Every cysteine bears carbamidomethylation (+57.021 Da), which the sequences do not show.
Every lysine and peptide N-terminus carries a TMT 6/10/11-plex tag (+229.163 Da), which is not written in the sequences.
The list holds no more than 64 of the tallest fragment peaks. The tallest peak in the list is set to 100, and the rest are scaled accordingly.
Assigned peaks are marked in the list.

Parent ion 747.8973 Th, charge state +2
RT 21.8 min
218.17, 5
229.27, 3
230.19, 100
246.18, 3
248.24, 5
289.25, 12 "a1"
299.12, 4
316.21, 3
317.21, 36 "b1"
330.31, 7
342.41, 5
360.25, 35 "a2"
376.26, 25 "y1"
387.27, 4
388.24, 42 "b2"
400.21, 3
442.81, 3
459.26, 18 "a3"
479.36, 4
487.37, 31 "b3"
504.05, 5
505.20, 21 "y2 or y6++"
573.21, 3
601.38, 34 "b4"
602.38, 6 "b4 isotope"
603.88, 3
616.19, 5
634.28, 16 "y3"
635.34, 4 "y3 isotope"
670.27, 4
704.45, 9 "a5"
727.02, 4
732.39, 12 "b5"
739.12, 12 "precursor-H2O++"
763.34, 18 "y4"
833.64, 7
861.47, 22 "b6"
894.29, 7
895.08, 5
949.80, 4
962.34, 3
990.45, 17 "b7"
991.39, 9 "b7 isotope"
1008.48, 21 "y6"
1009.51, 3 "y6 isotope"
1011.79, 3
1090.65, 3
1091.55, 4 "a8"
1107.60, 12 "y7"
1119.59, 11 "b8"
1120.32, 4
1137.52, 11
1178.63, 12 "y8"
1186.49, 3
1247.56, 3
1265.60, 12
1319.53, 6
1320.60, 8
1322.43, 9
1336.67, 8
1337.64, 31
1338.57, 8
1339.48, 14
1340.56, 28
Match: SAVNMEEEK
Probability: 0.99
Alternatives: -
Matched intensity: 56% | Source protein: Alpha-mannosidase 2 (Man2a1, P27046) | Organism: Mus musculus | Observed mass: 1493.780 Da | Order not shown by the fragments: none

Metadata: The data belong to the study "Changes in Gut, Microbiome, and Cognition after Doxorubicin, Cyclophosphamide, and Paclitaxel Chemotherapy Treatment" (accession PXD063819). Source organism: Mus musculus. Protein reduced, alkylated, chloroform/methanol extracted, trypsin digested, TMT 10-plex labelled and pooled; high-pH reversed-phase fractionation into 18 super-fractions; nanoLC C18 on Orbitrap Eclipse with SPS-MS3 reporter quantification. Protein digestion was performed with trypsin. Instrument of acquisition: Orbitrap Eclipse. Expect fragment mass errors of up to 0.5 m/z.